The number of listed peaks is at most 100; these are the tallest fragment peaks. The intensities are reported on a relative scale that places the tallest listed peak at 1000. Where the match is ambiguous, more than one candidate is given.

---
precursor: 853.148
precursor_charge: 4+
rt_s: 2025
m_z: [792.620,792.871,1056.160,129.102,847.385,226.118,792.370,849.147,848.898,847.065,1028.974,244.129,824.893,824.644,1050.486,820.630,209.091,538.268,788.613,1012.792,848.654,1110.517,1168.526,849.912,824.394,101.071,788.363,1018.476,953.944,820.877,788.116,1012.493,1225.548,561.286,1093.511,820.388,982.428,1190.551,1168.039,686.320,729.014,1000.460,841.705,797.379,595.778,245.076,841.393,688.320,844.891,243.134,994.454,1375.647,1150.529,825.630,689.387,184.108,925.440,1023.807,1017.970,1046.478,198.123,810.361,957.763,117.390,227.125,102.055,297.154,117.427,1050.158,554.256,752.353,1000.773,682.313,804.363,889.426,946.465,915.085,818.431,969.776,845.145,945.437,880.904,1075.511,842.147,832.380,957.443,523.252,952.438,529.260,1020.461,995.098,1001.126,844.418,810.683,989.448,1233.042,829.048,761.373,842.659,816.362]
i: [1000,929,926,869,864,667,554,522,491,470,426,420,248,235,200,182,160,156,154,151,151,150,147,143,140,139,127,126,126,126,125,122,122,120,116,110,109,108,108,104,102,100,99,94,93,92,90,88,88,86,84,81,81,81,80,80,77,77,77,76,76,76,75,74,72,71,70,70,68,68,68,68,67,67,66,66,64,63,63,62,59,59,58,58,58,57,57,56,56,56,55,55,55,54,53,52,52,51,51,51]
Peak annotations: 561.29 = y5, 689.39 = y6 +K, 818.43 = y7 +E, 1075.51 = y9 +EQ, 538.27 = y9++, 1190.55 = y10 +D, 595.78 = y10++, 1375.65 = y12 +GQ, 688.32 = y12++, 752.35 = y13++ +Q, 880.90 = y15++ +QE, 1028.97 = y18++ +PAQ, 686.32 = y18+++, 729.01 = y19+++ +K, 1150.53 = y20++ +D, 829.05 = y22+++ +GQ, 957.44 = y25+++ +QEQ, 1023.81 = y27+++ +AQ, 1056.16 = y28+++ +P, 792.37 = y28++++, 824.39 = y29++++ +K, 244.13 = b2 +DK, 797.38 = b7, 925.44 = b8 +Q, 1110.52 = b10 +GQ, 1225.55 = b11 +D, 761.37 = b14++ +KPA, 889.43 = b16++ +QQ, 953.94 = b17++ +E, 1017.97 = b18++ +Q, 1046.48 = b19++ +G, 1168.04 = b21++ +QD, 1050.49 = b28+++, 1093.51 = b29+++ +E, 243.13 = y2-H2O, 529.26 = y9-H2O++, 1020.46 = y18-NH3++, 226.12 = b2-H2O, 523.25 = b5-NH3, 945.44 = b17-NH3++, 848.65 = precursor-H2O++++, 848.90 = precursor-NH3++++, 297.15 = int(PAQ), 554.26 = int(PAQQE), 682.31 = int(PAQQEQ), 101.07 = immonium Q, 102.06 = immonium E, 792.62 = y28++++ isotope, 792.87 = y28++++ 2nd isotope, 824.64 = y29++++ isotope, 824.89 = y29++++ 2nd isotope, 849.15 = precursor-NH3++++ isotope, 1018.48 = b18++ isotope
Best match: DKPAQQEQGQDKPAQQEQGQDEQEKGKDEL (confidence 99%)
Molecular formula: C138H221N43O58 | Calculated mass: 3408.5666 Da | Explained intensity: 63% | Bonds covered: 22 of 29 | Measured neutral mass: 3408.563 Da | Order taken from the database: A4-Q5, Q6-E7, G9-Q10, P13-A14, E22-Q23, G26-D28

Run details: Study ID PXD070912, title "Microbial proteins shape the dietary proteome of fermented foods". Recorded for this sample: material: tempeh; extract: SDS lysate, S-Trap tryptic peptides. The proteins were cleaved with trypsin. Mass spectrometer: Orbitrap Exploris 480. Fragmentation method: HCD.